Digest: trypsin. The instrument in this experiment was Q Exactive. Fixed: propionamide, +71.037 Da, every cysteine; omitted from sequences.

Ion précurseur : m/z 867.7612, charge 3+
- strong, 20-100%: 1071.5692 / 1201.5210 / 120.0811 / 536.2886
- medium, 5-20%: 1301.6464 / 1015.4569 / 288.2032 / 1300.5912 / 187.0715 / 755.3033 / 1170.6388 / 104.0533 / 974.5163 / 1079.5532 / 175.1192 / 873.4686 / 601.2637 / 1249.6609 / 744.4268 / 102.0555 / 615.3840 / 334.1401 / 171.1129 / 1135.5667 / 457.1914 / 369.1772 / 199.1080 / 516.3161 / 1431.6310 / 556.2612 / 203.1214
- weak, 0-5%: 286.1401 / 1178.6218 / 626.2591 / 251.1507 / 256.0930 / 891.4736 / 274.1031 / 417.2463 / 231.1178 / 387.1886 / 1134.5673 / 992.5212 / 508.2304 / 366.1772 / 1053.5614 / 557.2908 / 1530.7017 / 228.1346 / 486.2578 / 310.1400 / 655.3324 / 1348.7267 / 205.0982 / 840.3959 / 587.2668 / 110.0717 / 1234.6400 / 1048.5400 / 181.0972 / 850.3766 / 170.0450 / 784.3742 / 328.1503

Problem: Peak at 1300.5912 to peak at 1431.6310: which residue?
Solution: It works out to 131.0398, which fits methionine (M) (residue mass 131.0405).

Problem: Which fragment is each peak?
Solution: 1071.57: y9, 1201.52: b10, 120.08: imm(F), 536.29: y9++, 1015.46: b8, 288.20: y2, 1300.59: b11, 187.07: GE internal, 755.30: b6, 1170.64: y10, 104.05: imm(M), 974.52: y8, 175.12: y1, 873.47: y7, 601.26: b10++, 744.43: y6, 102.06: imm(E), 615.38: y5, 334.14: FGE internal, 171.11: PT-CO internal, 457.19: PTEE internal, 199.11: PT internal, 516.32: y4, 1431.63: b12, 556.26: PTEEV internal, 203.12: VM-CO internal, 286.14: GEV internal, 626.26: b5, 251.15: b2, 417.25: y3, 231.12: VM internal, 508.23: b8++, 366.18: b3, 1053.56: y9-H2O, 1530.70: b13, 310.14: PTE-H2O internal, 655.33: PTEEVV internal, 205.10: FG internal, 110.07: imm(H), 181.10: PT-H2O internal, 850.38: b7-H2O, 784.37: y20+++, 328.15: PTE internal

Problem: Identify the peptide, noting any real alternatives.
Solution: LHDMEELFGEVMVPTEEVVEIR [high]